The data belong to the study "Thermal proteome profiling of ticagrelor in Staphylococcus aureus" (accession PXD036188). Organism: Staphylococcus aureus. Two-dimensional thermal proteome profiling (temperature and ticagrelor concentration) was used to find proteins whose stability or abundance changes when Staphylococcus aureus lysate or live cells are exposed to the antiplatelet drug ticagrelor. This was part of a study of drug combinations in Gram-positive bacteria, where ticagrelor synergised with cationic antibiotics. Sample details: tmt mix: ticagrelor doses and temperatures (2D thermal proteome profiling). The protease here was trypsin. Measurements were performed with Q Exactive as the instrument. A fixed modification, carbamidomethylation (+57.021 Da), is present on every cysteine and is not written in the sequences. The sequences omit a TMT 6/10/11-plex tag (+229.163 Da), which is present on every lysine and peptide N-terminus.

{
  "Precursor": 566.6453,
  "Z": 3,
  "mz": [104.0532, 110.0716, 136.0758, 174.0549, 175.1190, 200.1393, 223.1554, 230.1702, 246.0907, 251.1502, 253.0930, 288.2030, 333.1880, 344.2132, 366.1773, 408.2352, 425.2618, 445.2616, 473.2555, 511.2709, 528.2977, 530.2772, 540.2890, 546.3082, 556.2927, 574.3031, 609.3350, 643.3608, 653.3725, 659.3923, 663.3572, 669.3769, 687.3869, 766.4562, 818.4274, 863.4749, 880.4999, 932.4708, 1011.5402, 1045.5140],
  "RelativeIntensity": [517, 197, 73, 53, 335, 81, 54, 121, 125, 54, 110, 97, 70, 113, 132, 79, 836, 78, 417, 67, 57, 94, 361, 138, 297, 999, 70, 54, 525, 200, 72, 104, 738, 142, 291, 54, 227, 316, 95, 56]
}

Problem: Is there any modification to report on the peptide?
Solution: No, there is none to report.

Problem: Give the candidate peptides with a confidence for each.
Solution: NETIMNIIDHIR (high, 99%)

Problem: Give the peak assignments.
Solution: 104.0532 -> imm. M; 110.0716 -> imm. H; 175.1190 -> y1; 223.1554 -> int HI-CO; 230.1702 -> whole tag; 246.0907 -> int MN; 251.1502 -> int HI; 253.0930 -> int DH; 288.2030 -> y2; 344.2132 -> b1; 366.1773 -> int IDH; 408.2352 -> y3-NH3; 425.2618 -> y3; 445.2616 -> a2; 473.2555 -> b2; 540.2890 -> y4; 546.3082 -> a3; 556.2927 -> b3-H2O; 574.3031 -> b3; 653.3725 -> y5; 659.3923 -> a4; 669.3769 -> b4-H2O; 687.3869 -> b4; 766.4562 -> y6; 818.4274 -> b5; 863.4749 -> y7-NH3; 880.4999 -> y7; 932.4708 -> b6; 1011.5402 -> y8

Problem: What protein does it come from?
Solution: Ribitol-5-phosphate cytidylyltransferase 2 (tarI2, P65176), residues 85 to 96.